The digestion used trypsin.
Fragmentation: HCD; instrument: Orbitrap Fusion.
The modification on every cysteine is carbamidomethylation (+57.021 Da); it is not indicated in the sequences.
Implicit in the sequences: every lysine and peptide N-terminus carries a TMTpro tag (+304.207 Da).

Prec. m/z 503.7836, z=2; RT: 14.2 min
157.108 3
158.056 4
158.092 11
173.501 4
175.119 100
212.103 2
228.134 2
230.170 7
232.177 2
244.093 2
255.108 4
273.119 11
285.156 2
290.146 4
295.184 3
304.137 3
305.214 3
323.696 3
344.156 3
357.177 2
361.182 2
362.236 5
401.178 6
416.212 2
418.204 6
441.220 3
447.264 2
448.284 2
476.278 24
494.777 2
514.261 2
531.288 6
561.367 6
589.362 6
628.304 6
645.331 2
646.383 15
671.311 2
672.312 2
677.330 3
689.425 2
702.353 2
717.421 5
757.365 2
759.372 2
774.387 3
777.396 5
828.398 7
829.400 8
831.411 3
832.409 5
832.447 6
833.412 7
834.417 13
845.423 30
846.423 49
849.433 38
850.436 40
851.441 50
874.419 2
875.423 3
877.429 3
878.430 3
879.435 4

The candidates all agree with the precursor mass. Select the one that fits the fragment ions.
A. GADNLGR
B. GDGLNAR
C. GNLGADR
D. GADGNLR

C = GNLGADR. Matches among the b and y ions: 4 for A, 4 for B, 12 for C and 4 for D.

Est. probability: 0.99
Labelled peaks:
mz,ion
175.119,y1
290.146,y2
361.182,y3
418.204,y4
531.288,y5
645.331,y6
362.236,b1
476.278,b2
589.362,b3
646.383,b4
717.421,b5
832.447,b6
157.108,y1-H2O
158.092,y1-NH3
273.119,y2-NH3
344.156,y3-NH3
401.178,y4-NH3
514.261,y5-NH3
628.304,y6-NH3
448.284,a2
561.367,a3
689.425,a5
494.777,precursor-H2O²⁺
228.134,NL internal
244.093,GAD internal
285.156,NLG internal
357.177,LGAD internal
305.214,intact tag